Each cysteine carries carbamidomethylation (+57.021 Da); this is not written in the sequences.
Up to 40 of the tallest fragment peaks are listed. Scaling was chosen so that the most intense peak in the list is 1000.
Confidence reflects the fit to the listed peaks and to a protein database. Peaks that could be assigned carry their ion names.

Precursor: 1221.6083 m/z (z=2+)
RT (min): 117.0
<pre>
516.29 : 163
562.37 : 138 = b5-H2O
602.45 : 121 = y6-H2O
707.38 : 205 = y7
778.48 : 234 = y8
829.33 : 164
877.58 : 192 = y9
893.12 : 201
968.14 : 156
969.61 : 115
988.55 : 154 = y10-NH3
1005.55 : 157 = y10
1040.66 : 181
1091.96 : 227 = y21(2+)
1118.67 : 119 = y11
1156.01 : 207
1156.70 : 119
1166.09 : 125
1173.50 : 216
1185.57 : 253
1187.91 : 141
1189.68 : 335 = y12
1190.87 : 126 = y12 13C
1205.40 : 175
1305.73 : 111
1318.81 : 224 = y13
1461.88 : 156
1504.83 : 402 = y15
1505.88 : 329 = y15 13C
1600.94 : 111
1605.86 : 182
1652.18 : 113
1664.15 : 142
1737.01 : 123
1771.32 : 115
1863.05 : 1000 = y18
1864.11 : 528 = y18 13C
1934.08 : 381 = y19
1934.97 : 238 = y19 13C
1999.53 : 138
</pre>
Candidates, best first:
1) M[Oxidation]LTFAPNFGEEALQVASGMALTK (very strong, 99%)
Precursor mass error: +2.0 ppm
Intensity explained: 60%
Bonds covered: 11 of 22
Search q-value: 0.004
Protein's organism: Mesomycoplasma hyopneumoniae
Order not fixed by the main ion series: M1-L2, T3-F4, P6-F8, G9-E10, S17-K23

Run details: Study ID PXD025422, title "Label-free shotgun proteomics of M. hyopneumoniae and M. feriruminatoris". The study's record names Mesomycoplasma hyopneumoniae 232 and Mycoplasma feriruminatoris. The sample: strain: 232; material: cells; medium: Hayflick medium without glucose with 0.5% sodium pyruvate; time: 48 h growth. Proteins were subjected to digestion with trypsin. Tandem mass spectra were obtained on LTQ Orbitrap Velos by means of CID fragmentation. Fragment m/z values are accurate only to about 0.5.